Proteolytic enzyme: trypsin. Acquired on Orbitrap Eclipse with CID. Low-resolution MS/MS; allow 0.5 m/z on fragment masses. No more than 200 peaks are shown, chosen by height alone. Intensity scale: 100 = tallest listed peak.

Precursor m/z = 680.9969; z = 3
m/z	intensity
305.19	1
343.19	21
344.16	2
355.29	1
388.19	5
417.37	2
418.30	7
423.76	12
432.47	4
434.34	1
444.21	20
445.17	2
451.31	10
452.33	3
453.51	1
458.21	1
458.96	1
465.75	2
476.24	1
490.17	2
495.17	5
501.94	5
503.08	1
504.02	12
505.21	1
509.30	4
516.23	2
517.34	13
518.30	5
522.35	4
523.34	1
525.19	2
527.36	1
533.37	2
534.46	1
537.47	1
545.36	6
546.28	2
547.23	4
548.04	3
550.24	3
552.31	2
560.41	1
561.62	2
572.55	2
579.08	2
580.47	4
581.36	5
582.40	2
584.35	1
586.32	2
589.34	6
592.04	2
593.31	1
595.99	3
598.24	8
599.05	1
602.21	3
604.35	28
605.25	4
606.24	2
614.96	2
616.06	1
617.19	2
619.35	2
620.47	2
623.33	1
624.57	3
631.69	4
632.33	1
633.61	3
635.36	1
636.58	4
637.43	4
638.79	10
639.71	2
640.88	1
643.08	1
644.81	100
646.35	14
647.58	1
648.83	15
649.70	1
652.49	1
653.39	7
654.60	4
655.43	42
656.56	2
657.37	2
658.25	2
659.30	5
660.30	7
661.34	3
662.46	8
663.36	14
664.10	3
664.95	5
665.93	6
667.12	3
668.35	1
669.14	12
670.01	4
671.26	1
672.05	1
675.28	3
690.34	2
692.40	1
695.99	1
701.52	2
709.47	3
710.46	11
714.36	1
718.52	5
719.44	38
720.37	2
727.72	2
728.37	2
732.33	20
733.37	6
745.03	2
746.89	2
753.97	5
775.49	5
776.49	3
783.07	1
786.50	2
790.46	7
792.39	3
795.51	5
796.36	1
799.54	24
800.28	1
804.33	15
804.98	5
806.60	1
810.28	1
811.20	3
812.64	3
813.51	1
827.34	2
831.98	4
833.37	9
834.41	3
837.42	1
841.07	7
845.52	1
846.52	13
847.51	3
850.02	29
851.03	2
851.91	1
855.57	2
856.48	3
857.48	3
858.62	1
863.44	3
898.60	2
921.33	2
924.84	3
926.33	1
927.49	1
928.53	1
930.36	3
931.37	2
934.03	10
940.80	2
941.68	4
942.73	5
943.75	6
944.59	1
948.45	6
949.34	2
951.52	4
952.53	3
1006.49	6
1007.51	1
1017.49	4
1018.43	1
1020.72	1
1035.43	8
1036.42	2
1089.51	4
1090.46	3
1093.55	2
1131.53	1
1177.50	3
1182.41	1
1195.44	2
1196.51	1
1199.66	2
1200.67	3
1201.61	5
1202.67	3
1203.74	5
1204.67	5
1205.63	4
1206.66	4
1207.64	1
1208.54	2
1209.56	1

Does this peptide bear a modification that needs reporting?
Yes. What should be reported: a TMTpro tag on the N-terminus, carbamidomethylation on C8 and carbamidomethylation on C14.

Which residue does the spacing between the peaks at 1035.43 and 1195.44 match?
Spacing 160.01 -> cysteine (C) with carbamidomethylation, residue mass 160.03.

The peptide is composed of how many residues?
The peptide has 18 residues.

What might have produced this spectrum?
(tmtpro)-LVSGGGAC(cam)SDTGAC(cam)TPAR
Reliability: secure
Alternatives: none

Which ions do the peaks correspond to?
343.19 (y3), 418.30 (b1), 423.76 (b7 2+), 444.21 (y4), 445.17 (y4 iso1), 517.34 (b2), 598.24 (y11 2+), 604.35 (b3 or y5), 646.35 (b11-H2O 2+), 655.43 (b11 2+), 710.46 (b13-H2O 2+ or y15-H2O 2+), 718.52 (b5), 719.44 (y15 2+ or b13 2+), 732.33 (y7), 733.37 (y7 iso1), 775.49 (b6), 776.49 (b6 iso1), 799.54 (b14 2+), 833.37 (y8), 834.41 (y8 iso1), 846.52 (b7), 847.51 (b7 iso1), 850.02 (b15 2+), 934.03 (b17 2+), 948.45 (y9), 949.34 (y9 iso1), 1006.49 (b8), 1007.51 (b8 iso1), 1035.43 (y10), 1036.42 (y10 iso1), 1093.55 (b9), 1195.44 (y11), 1196.51 (y11 iso1)

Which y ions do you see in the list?
y3, y4, y7, y8, y9, y10 and y11.